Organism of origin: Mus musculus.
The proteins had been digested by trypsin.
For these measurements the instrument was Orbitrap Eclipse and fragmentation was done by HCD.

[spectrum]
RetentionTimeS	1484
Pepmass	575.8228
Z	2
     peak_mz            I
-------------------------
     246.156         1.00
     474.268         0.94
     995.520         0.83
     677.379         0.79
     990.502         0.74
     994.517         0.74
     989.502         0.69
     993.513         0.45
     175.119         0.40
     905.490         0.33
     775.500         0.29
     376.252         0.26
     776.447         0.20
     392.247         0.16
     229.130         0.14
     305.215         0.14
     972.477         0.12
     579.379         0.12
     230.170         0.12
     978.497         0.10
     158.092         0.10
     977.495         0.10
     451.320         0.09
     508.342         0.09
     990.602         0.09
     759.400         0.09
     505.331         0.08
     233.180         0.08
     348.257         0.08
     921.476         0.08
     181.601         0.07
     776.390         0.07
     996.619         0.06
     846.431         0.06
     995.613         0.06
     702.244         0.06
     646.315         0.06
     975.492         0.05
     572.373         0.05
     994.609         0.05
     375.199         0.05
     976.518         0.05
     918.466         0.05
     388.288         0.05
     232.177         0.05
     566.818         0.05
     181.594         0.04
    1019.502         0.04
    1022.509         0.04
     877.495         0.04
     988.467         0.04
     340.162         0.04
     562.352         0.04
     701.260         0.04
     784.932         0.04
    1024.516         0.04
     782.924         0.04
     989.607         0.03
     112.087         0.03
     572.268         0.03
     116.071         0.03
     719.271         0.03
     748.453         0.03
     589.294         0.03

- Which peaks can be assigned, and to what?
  {"Imm-R-NH3": 112.087, "y1-NH3": 158.092, "y1": 175.119, "y2-NH3": 229.130, "y2": 246.156, "cleaved tag": 305.215, "y3": 375.199, "b1": 392.247, "y4": 474.268, "b2": 505.331, "b3": 562.352, "precursor-H2O^2": 566.818, "y5-NH3": 572.268, "y5": 589.294, "y6": 646.315, "b4": 677.379, "a5": 748.453, "y7": 759.400, "b5": 776.447, "a6": 877.495, "b6": 905.490}

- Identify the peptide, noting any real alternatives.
  (tmtpro)-SLGDVEAR 0.99